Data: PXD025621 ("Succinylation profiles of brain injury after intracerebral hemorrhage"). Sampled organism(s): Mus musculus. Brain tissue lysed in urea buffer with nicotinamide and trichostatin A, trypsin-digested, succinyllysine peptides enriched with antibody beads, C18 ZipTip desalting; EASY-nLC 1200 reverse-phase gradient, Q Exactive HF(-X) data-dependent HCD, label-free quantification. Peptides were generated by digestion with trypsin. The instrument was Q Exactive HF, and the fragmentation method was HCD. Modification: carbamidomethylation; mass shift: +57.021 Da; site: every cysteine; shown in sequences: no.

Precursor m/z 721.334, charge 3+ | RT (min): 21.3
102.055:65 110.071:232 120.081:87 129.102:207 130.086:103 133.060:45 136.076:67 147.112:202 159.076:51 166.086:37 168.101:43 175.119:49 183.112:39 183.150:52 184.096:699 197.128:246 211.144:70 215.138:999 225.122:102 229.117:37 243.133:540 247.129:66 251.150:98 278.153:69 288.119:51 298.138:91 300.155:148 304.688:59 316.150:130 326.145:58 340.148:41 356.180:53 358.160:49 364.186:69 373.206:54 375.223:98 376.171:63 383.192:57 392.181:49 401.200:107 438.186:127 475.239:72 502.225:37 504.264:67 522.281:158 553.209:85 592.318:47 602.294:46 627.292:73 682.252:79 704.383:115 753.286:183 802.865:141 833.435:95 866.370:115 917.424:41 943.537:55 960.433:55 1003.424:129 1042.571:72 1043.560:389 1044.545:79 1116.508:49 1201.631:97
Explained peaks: 147.112 [y1 +K] | 278.153 [y2 +M] | 438.186 [y3 +C] | 553.209 [y4 +D] | 682.252 [y5 +E] | 753.286 [y6 +A] | 866.370 [y7 +L] | 1003.424 [y8 +H] | 502.225 [y8 2+] | 1116.508 [y9 +L] | 627.292 [y10 2+ +H] | 802.865 [y13 2+ +YST] | 960.433 [y15 2+ +SK[Succinyl]] | 243.133 [b2 +EL] | 129.102 [y1-H2O] | 130.086 [y1-NH3] | 225.122 [b2-H2O] | 102.055 [a1] | 215.138 [a2] | 251.150 [internal-HL] | 298.138 [internal-SK[Succinyl]-H2O] | 316.150 [internal-SK[Succinyl]] | 326.145 [internal-STH] | 364.186 [internal-K[Succinyl]Y-CO] | 392.181 [internal-K[Succinyl]Y] | 110.071 [imm H] | 136.076 [imm Y]
Call: ELSK[Succinyl]YSTHLHLAEDCMK (99%)
Modifications: succinylation on K4 | Chemical formula: C92H144N24O32S2 | Bonds covered: 12 of 16